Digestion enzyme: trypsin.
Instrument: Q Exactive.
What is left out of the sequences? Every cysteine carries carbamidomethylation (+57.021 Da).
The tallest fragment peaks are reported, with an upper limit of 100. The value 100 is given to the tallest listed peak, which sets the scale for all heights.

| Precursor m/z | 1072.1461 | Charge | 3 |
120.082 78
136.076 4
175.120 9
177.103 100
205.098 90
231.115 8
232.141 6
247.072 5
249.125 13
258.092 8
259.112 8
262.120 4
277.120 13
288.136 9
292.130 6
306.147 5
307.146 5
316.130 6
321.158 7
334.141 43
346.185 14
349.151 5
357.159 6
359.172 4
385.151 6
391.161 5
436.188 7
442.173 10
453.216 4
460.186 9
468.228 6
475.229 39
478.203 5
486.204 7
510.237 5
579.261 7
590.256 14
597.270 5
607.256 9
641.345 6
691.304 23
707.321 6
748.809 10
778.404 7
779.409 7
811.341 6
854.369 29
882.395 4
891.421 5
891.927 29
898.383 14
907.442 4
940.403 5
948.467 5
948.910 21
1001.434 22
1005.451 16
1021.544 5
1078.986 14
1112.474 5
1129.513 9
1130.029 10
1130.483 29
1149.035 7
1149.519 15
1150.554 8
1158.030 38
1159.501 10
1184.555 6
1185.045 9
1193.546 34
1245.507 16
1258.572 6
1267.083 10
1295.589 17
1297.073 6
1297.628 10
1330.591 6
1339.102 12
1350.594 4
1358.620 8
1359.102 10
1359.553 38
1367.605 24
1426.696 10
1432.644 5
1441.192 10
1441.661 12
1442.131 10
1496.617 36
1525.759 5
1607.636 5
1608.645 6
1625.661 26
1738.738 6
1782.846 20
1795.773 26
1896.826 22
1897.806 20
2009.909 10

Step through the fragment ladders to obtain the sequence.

From precursor m/z 1072.1461 and charge 3+, the neutral mass comes to 3213.416 Da.

y ions: C-terminus first, starting mass water plus a proton (19.018):
y1 175.120: +156.102 = R
y2 232.141: +57.021 = G
y3 346.185: +114.044 = N
y4 475.229: +129.044 = E
y5 590.256: +115.027 = D
y6 691.304: +101.048 = T
y7 854.369: +163.065 = Y
y8 1001.434: +147.065 = F
y9 1130.483: +129.049 = E
y10 1245.507: +115.024 = D
y11 1359.553: +114.046 = N
y12 1496.617: +137.064 = H
y13 1625.661: +129.044 = E
y14 1738.738: +113.077 = L/I
y15 1795.773: +57.035 = G
y16 1896.826: +101.053 = T
y17 2009.909: +113.083 = L/I
Between the last y ion and the whole peptide (MH+): 1204.51 = an open gap

The b-ion series, read from the N-terminus, with a start of 1.007 (one proton):
b2 205.098: +204.091 = a gap that could be F + G
b3 334.141: +129.043 = E

Between the cleavages of b 334.141 and y 2009.909, by the precursor mass: 871.38 = an open gap

These singly charged ions give only part of the sequence: <gap 204.091>E<gap 871.38>LTGLEHNDEFYTDENGR. L is written for L/I.

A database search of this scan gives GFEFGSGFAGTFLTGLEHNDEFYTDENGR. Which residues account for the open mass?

GF accounts for the 204.091 gap (calc. 204.090).
FGSGFAGTF accounts for the 871.38 gap (calc. 871.386).
Total: 3213.395 Da calculated, 3213.416 Da from the precursor.

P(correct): 99%
Peak identities: 177.103 [a2+], 205.098 [b2+], 120.082 [imm. F], 334.141 [b3+], 475.229 [y4+], 1359.553 [y11+], 1158.030 [y20++], 1496.617 [y12+], 1193.546 [y21++], 1130.483 [y9+], 854.369 [y7+], 1795.773 [y15+], 1625.661 [y13+], 1367.605 [y25++], 691.304 [y6+], 1001.434 [y8+], 1896.826 [y16+], 948.910 [y16++], 1295.589 [y23++], 1245.507 [y10+], 1005.451 [y17++], 1149.519 [y20-NH3++], 590.256 [y5+], 346.185 [y3+], 1078.986 [y18++], 898.383 [y15++], 249.125 [internal-TF], 277.120 [internal-FE], 1339.102 [y24++], 1359.102 [y25-NH3++], 2009.909 [y17+], 1267.083 [y22++], 748.809 [y12++], 1129.513 [y19++], 175.120 [y1+], 607.256 [b6-H2O+], 231.115 [internal-TF-H2O], 1358.620 [y25-H2O++], 1738.738 [y14+], 1258.572 [y22-NH3++], 232.141 [y2+], 1608.645 [y13-NH3+], 316.130 [b3-H2O+], 1330.591 [y24-NH3++], 811.341 [b8-H2O+], 292.130 [internal-FGS], 306.147 [a3+], 1607.636 [y13-H2O+], 349.151 [internal-FGSG], 940.403 [y16-NH3++], 1432.644 [y26-NH3++], 1112.474 [y9-H2O+], 136.076 [imm. Y]